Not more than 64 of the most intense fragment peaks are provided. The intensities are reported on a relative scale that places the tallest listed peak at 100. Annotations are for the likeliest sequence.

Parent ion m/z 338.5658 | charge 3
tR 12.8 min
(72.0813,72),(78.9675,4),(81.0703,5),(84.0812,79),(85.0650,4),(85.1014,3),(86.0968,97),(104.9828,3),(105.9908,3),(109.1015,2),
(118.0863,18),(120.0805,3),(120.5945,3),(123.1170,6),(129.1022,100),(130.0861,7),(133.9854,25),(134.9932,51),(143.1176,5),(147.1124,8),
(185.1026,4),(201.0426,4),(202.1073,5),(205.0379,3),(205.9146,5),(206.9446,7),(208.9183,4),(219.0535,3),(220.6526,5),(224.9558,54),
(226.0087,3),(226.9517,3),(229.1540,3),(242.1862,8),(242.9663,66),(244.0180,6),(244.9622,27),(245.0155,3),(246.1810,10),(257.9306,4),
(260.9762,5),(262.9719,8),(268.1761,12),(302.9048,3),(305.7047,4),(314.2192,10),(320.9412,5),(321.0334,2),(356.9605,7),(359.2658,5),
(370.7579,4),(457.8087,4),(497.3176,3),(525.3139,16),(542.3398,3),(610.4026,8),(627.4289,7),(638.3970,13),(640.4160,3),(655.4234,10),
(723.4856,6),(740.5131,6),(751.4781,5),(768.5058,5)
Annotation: y1 +V = 118.0863 | y2 +K = 246.1810 | y3 +L = 359.2658 | b5 = 542.3398 | b6 +L = 655.4234 | b7 +L = 768.5058 | y2-NH3 = 229.1540 | b2-NH3 = 268.1761 | b5-NH3 = 525.3139 | b6-NH3 = 638.3970 | b7-NH3 = 751.4781 | a6 = 627.4289 | a7 = 740.5131 | immonium V = 72.0813 | immonium K-NH3 = 84.0812 | immonium L/I = 86.0968
Matches:
  KRLSGLLKV 0.98
Monoisotopic mass: 1012.6757 Da | Intensity explained: 41% | Bond coverage: 4 of 8 | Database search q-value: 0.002 | Source protein: ATP-dependent RNA helicase DDX24 (DDX24, Q9GZR7) | Residues: 601-609 | Species: Homo sapiens | Neutral mass: 1012.676 Da

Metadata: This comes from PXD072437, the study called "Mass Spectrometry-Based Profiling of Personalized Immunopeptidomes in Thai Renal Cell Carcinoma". Organism(s): Homo sapiens. Sample conditions: material: kidney tumour tissue; clinical group: renal cell carcinoma; extract: HLA class I immunopeptides (W6/32 immunoprecipitation); fraction: 3. Measurement was carried out with no protease digestion. The spectra were recorded on Q Exactive HF.